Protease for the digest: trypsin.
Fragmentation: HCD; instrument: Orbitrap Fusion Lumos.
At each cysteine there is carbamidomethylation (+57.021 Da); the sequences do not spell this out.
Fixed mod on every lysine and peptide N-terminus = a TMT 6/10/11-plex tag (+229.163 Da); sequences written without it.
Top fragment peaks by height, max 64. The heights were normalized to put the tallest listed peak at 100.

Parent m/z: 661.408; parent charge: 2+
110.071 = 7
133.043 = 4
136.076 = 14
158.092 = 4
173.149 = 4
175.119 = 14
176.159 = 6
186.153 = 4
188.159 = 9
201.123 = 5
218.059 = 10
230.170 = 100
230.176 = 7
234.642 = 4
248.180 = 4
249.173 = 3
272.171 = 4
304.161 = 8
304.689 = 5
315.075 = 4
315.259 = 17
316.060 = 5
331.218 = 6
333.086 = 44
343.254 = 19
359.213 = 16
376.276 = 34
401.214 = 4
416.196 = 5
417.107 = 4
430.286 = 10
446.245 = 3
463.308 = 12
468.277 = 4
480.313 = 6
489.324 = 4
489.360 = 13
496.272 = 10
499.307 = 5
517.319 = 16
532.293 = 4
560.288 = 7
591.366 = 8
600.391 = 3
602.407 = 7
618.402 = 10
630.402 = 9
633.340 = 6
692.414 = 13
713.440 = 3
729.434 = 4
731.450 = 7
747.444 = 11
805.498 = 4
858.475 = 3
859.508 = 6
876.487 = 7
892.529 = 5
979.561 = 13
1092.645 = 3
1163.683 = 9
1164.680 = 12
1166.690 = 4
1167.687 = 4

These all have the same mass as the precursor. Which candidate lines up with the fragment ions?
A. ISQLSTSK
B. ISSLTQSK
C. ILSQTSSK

B; ISSLTQSK.

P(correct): 0.99
Ions assigned: 230.170 (intact tag) | 315.259 (a1) | 343.254 (b1) | 376.276 (y1) | 430.286 (b2) | 463.308 (y2) | 489.324 (a3) | 499.307 (b3-H2O) | 517.319 (b3) | 591.366 (y3) | 602.407 (a4) | 630.402 (b4) | 692.414 (y4) | 713.440 (b5-H2O) | 731.450 (b5) | 805.498 (y5) | 859.508 (b6) | 892.529 (y6) | 979.561 (y7)